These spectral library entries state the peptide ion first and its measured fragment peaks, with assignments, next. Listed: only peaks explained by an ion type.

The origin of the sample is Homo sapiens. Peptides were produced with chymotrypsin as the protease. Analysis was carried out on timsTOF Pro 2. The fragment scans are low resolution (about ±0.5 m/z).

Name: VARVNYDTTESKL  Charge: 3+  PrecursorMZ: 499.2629
260.23  17 y2
347.26  31 y3
409.74  66 b7 2+
458.29  13 y4-H2O
476.30  82 y4
493.29  38 p-H2O 3+
523.32  42 b5-NH3
540.35  100 b5
541.35  29 b5 M+1
560.32  10 y5-NH3
577.34  94 y5
578.34  28 y5 M+1
618.90  10 b11 2+
663.36  16 y11 2+
678.38  95 y6
679.39  42 y6 M+1
682.86  14 b12 2+
698.87  34 y12 2+
703.40  43 b6
704.41  18 b6 M+1
793.40  44 y7
794.41  11 y7 M+1
818.42  93 b7
819.43  16 b7 M+1
919.47  25 b8
920.45  14 b8 M+1
How sure: 99%

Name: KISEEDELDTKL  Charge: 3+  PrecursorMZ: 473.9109
260.23  11 y2
361.27  35 y3
440.28  15 b4-H2O
458.29  55 b4
476.30  100 y4
477.30  30 y4 M+1
559.33  9 a5
569.32  14 b5-H2O
571.36  4 y5-H2O
587.33  39 b5
589.38  80 y5
590.21  8 y5 M+1
684.34  15 b6-H2O
700.40  16 y6-H2O
701.41  9 y6-H2O M+1
702.34  88 b6
703.35  33 b6 M+1
718.41  19 y6
813.37  17 b7-H2O
831.38  76 b7
832.38  37 b7 M+1
How sure: 99%

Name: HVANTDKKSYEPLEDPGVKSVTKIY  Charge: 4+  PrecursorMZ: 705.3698
209.18  3 a2
308.21  5 b3
423.29  3 y3
546.35  100 y10 2+
576.97  11 b15 3+
637.33  9 b11 2+
638.31  12 b6
766.40  4 b7
773.44  8 y14 2+
806.91  4 b14 2+
838.51  4 y7
861.79  9 y23 3+
864.42  43 b15 2+
941.95  9 b17 2+
How sure: 99%

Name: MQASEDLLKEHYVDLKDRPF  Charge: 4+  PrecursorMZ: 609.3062
418.20  8 b4
534.28  15 y4
605.07  8 p-H2O 4+
702.38  46 y17 3+
726.05  100 y18 3+
773.91  31 y12 2+
890.48  15 y7
891.47  10 y7 M+1
989.53  9 y8
1052.53  23 y17 2+
How sure: 99%